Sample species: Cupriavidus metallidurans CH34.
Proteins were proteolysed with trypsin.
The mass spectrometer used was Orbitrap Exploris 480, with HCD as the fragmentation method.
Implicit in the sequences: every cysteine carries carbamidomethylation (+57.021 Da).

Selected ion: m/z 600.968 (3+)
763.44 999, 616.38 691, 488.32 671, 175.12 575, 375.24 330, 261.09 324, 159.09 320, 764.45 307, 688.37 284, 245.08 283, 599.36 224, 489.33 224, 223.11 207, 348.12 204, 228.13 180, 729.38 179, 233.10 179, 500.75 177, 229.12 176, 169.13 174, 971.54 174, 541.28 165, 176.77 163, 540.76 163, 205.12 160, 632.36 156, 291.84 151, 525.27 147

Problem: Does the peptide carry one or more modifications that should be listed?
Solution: None to report.

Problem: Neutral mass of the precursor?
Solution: 1799.882 Da [(m/z − 1.00728) × 3].

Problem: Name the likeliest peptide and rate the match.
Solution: MESYVADELFQLVTR
Match confidence: near certain, 99%

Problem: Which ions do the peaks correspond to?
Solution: {"763.44": "y(6)+", "616.38": "y(5)+", "488.32": "y(4)+", "175.12": "y(1)+", "375.24": "y(3)+", "261.09": "b(2)+", "245.08": "internal DE", "599.36": "y(5)-NH3+", "348.12": "b(3)+", "233.10": "a(2)+"}

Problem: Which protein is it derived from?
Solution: S-formylglutathione hydrolase (frmC, Q1LDX9), residues 121 to 135.